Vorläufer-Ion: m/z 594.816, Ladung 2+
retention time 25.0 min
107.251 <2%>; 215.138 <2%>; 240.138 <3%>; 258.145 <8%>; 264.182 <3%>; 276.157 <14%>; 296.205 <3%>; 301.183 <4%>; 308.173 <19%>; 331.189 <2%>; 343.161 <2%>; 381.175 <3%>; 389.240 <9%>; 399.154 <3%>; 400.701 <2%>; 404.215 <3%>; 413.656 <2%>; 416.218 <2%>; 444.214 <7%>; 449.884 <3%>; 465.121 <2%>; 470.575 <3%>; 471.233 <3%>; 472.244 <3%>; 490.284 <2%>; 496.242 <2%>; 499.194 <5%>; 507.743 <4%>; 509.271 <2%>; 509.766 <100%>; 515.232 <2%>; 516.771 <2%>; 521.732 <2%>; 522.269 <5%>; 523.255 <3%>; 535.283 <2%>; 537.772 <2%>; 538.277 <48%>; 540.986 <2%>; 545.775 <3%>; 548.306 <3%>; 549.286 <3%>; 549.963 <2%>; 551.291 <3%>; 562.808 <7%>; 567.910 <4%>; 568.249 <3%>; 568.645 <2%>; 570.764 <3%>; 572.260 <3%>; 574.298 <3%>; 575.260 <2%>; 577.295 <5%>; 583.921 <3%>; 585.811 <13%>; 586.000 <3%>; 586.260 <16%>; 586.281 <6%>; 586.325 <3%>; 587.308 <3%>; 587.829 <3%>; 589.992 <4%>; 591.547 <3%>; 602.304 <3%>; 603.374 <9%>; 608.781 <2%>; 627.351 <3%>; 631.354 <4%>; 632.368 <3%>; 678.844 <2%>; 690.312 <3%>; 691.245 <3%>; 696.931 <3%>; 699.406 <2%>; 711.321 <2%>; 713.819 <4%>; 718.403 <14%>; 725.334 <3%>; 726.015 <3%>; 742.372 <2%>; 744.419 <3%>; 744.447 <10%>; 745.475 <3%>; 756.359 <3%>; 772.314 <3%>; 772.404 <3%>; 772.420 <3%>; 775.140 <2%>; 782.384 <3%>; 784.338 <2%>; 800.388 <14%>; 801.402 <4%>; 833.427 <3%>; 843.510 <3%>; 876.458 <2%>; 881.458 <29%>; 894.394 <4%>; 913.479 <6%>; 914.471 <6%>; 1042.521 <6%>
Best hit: LGHYDTLIQ[Deamidated]K
Posterior probability: 99%
Mods: deamidation on Q9 | Elemental formula: C54H85N13O17 | Bond coverage: 8 of 9
Annotation: 509.77 (y8++) | 538.28 (y9++) | 881.46 (y7) | 308.17 (b3) | 586.26 (b5) | 276.16 (y2) | 800.39 (b7) | 718.40 (y6) | 585.81 (precursor-H2O++) | 389.24 (y3) | 603.37 (y5) | 258.15 (y2-H2O) | 913.48 (b8) | 1042.52 (b9) | 568.25 (b5-H2O) | 471.23 (b4) | 772.40 (a7) | 782.38 (b7-H2O) | 215.14 (int(TL)) | 400.70 (b7++)

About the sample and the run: The sample comes from Bos taurus. Microbial cells washed off faeces with tert-butanol/Tween buffer, bead-beaten in SDS lysis buffer, cleaned by SDS-PAGE, in-gel trypsin digestion; nano-LC-MS/MS on a timsTOF Pro. Conditions of this sample: material: feces; setting: rewilded free-ranging herd, forest and coastal foraging; extract: microbial cell protein, in-gel tryptic digest. Proteins were digested with trypsin. Acquisition was done on timsTOF Pro.